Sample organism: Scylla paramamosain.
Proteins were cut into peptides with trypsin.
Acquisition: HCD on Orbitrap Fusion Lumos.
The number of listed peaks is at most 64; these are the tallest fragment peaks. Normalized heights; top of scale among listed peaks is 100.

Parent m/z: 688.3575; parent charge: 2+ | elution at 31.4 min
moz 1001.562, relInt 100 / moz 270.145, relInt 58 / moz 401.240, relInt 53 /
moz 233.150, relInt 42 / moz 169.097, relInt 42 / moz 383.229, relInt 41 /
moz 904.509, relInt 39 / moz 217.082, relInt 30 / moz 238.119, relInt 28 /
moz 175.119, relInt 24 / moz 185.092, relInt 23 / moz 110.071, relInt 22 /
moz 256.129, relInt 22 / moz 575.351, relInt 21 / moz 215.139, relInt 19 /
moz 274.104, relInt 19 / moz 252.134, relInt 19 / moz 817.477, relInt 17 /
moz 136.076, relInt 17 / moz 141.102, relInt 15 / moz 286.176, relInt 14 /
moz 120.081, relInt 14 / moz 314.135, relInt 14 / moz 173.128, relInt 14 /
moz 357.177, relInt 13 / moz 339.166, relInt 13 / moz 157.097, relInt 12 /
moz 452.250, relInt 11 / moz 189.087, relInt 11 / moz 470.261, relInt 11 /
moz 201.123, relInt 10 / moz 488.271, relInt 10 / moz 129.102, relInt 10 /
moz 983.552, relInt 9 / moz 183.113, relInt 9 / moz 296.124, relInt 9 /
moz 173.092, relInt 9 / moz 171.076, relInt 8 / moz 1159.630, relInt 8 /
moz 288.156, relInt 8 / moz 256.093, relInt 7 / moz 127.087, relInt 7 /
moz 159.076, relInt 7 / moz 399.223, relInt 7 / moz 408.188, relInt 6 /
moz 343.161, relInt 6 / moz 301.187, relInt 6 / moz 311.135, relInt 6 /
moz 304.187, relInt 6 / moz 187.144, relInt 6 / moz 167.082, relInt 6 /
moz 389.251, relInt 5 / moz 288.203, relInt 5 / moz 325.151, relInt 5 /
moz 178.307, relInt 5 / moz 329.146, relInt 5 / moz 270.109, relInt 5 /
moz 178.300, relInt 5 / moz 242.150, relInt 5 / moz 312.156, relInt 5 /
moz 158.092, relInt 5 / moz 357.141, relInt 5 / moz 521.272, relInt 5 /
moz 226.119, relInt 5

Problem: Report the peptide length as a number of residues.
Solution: Residue count: 13.

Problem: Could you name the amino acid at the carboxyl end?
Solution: The residue is arginine (R).

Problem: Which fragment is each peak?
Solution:
ion	m/z
y1	175.119
y2	288.203
y3	389.251
y5	575.351
y7	817.477
y8	904.509
y9	1001.562
y11	1159.630
b2	217.082
b3	274.104
y1-NH3	158.092
y9-H2O	983.552
b3-H2O	256.093
b4-H2O	357.141
a2	189.087
int. GTP-H2O	238.119
int. GTP	256.129
int. SVT-H2O	270.145
int. SVT	288.156
int. PSE-H2O	296.124
int. PSE	314.135
int. GTPS	343.161
int. ISVT	401.240

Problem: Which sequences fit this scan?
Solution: TDGTPSEISVTLR
P(correct): 0.99

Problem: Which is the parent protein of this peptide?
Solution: Alpha-galactosidase (O3P69_012540, A0AAW0SID6), residues 167 to 179; number of other genes with the same peptide: 2.

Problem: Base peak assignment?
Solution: The m/z 1001.562 peak is y9, meaning the last 9 residues (PSEISVTLR), charge 1+.

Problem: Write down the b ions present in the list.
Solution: b2 and b3.